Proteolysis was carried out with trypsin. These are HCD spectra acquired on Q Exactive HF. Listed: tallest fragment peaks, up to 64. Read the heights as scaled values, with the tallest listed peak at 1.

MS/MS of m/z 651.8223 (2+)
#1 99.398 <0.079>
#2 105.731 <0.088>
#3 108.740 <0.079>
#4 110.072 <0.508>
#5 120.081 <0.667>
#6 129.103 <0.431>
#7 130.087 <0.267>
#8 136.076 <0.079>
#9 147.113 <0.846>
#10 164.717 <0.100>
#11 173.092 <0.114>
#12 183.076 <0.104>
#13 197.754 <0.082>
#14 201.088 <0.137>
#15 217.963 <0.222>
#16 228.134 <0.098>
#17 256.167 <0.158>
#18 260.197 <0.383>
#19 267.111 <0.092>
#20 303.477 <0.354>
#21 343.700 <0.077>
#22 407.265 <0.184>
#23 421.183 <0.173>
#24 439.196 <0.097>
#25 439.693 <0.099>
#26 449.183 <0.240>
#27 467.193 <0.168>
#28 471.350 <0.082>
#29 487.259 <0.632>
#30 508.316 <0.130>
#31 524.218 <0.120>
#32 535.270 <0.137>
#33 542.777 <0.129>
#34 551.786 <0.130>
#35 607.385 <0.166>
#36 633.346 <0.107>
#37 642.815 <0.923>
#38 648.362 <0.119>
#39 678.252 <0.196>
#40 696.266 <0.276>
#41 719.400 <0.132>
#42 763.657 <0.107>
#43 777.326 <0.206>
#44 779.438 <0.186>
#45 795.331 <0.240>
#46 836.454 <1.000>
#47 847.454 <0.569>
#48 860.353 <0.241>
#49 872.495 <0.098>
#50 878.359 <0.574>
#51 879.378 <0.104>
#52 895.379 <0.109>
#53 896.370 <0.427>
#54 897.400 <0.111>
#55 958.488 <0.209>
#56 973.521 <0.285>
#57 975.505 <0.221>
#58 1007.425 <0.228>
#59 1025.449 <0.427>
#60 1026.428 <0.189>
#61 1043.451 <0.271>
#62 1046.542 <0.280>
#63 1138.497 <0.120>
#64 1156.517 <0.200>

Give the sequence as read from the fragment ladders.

The precursor is at m/z 651.8223, its charge is 2+, and its neutral mass is 1301.630 Da.

y ladder, read from the C-terminal end, beginning with water plus a proton (19.018):
y1 147.113: +128.095 = K
y2 260.197: +113.084 = L/I
y3 407.265: +147.068 = F
y4 508.316: +101.051 = T
y5 607.385: +99.069 = V
y7 779.438: +172.053 = a gap, perhaps D + G
y8 836.454: +57.016 = G
y9 973.521: +137.067 = H
From the final y ion to the full peptide (MH+): 329.12 = a gap of unknown composition

b series read N-terminus first; origin at a proton (1.007):
b2 201.088: +200.081 = a gap, perhaps A + E, or C + P
b4 467.193: +266.105 = a gap, perhaps E + H
b5 524.218: +57.025 = G
b7 696.266: +172.048 = a gap, perhaps D + G
b8 795.331: +99.065 = V
b9 896.370: +101.039 = T
b10 1043.451: +147.081 = F
b11 1156.517: +113.066 = L/I
What is left from the last b ion to MH+ less water: 128.11 = K

From b 201.088, y 973.521 and the neutral mass: 129.04 = E

What the steps support is <200.081>EHG<172.048>VTFLK; they leave the rest open. L stands for leucine or isoleucine, which have the same mass.

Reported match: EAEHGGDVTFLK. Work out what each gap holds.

200.081 = EA (calculated 200.080)
172.048 = GD (calculated 172.048)
Peptide mass: 1301.625 Da (calculated).

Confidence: 99%
Annotated peaks: 110.072 (immonium H), 120.081 (immonium F), 129.103 (y(1)-H2O), 130.087 (y(1)-NH3), 147.113 (y(1)), 173.092 (a(2)), 183.076 (b(2)-H2O), 201.088 (b(2)), 260.197 (y(2)), 267.111 (EH internal), 407.265 (y(3)), 439.196 (a(4)), 439.693 (b(9)-H2O++), 449.183 (b(4)-H2O), 467.193 (b(4)), 487.259 (y(9)++), 508.316 (y(4)), 524.218 (b(5)), 542.777 (y(10)-H2O++), 551.786 (y(10)++), 607.385 (y(5)), 642.815 (prec-H2O++), 678.252 (b(7)-H2O), 696.266 (b(7)), 777.326 (b(8)-H2O), 779.438 (y(7)), 795.331 (b(8)), 836.454 (y(8)), 878.359 (b(9)-H2O), 896.370 (b(9)), 973.521 (y(9)), 1025.449 (b(10)-H2O), 1043.451 (b(10)), 1138.497 (b(11)-H2O), 1156.517 (b(11))
Probable second peptide in the scan: VGVAQGAALSATEK, charge 2, m/z 651.36; its peaks: 256.167 (b(3)), 648.362 (y(6)), 719.400 (y(7)), 847.454 (y(9))